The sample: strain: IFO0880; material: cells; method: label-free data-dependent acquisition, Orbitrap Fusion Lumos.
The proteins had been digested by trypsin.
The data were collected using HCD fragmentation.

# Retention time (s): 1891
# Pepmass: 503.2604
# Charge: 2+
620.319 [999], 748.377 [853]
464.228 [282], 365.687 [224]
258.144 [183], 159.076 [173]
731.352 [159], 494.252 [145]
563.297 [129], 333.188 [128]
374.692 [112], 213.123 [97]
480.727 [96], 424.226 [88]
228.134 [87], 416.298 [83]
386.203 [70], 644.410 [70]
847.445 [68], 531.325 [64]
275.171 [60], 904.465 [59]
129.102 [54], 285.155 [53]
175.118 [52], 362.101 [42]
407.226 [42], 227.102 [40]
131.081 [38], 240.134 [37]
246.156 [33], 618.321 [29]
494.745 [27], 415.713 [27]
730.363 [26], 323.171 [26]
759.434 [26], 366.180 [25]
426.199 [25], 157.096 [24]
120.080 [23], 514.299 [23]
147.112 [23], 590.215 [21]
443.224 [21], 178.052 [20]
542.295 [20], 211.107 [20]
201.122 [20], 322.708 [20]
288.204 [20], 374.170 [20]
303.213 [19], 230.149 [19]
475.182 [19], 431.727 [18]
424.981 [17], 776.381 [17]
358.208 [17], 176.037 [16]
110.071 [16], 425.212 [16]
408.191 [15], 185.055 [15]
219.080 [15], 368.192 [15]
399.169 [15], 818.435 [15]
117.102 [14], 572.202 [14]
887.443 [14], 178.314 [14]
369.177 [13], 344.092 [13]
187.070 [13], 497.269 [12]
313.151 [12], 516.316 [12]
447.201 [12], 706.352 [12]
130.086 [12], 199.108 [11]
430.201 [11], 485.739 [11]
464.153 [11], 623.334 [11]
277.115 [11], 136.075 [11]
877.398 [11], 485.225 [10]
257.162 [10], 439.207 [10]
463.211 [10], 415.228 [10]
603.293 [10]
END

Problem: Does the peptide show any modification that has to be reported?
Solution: No reportable modification.

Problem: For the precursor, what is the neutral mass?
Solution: Taking the proton mass 1.00728 off the m/z and then multiplying by 2 gives 1004.506 Da.

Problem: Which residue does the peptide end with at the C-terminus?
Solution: R, that is, arginine.

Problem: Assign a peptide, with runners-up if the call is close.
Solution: TGVQGVMSAR
Match confidence: almost certain
Other contenders: -

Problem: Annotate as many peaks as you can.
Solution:
129.102 → internal-GV-CO
131.081 → a2
157.096 → internal-GV
159.076 → b2
175.118 → y1
219.080 → internal-MS
228.134 → internal-VQ
230.149 → a3
240.134 → b3-H2O
246.156 → y2
258.144 → b3
285.155 → internal-GVQ
333.188 → y3
358.208 → a4
365.687 → y7-H2O++
366.180 → y7-NH3++
368.192 → b4-H2O
369.177 → b4-NH3
374.692 → y7++
386.203 → b4
415.228 → a5
415.713 → y8-NH3++
424.226 → y8++
425.212 → b5-H2O
426.199 → b5-NH3
443.224 → b5
447.201 → y4-NH3
464.228 → y4
494.252 → p-H2O++
494.745 → p-NH3++
514.299 → a6
542.295 → b6
563.297 → y5
603.293 → y6-NH3
620.319 → y6
730.363 → y7-H2O
731.352 → y7-NH3
748.377 → y7
847.445 → y8
887.443 → y9-NH3
904.465 → y9

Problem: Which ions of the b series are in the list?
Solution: b2, b3, b4, b5 and b6.

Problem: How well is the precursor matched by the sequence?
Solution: The expected m/z is 503.2609, making the error -1.1 ppm.